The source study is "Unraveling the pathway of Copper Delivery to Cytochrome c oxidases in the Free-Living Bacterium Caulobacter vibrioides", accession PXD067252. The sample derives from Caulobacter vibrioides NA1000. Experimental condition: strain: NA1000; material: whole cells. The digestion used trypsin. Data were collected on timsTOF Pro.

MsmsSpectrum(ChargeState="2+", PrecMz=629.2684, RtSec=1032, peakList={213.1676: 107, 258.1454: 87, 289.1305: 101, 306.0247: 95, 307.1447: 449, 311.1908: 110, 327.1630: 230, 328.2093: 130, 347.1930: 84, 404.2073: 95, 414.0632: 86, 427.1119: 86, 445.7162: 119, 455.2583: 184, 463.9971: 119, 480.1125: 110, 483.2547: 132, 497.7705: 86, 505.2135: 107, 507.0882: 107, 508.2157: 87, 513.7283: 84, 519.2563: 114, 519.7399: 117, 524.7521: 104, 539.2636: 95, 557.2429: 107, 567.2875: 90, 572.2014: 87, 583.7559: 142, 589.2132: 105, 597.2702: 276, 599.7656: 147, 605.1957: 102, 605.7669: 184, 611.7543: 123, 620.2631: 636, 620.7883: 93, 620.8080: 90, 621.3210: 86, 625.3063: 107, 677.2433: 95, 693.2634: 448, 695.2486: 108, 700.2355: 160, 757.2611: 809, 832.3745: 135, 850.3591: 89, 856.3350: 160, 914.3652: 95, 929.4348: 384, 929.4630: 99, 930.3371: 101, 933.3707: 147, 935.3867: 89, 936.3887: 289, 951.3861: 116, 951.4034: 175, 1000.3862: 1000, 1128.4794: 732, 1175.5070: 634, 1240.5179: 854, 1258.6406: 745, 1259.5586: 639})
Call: EKSGVGMM(+15.99)DC(+57.02)K (confidence 55%) / EKSGVGM(+15.99)MDC(+57.02)K (confidence 45%)
Source protein: Elongation factor Ts (tsf, B8GWS2); Taxon: Caulobacter vibrioides
Annotation, assuming the first: 258.1454 [b2] | 289.1305 [y2-H2O] | 307.1447 [y2] | 327.1630 [b3-H2O] | 483.2547 [b5-H2O] | 597.2702 [precursor-CH4SO^2] | 620.2631 [precursor-H2O^2] | 693.2634 [y6-CH4SO] | 700.2355 [y5] | 757.2611 [y6] | 856.3350 [y7] | 933.3707 [b9-H2O] | 936.3887 [y9-CH4SO] | 951.3861 [b9] | 1000.3862 [y9] | 1128.4794 [y10]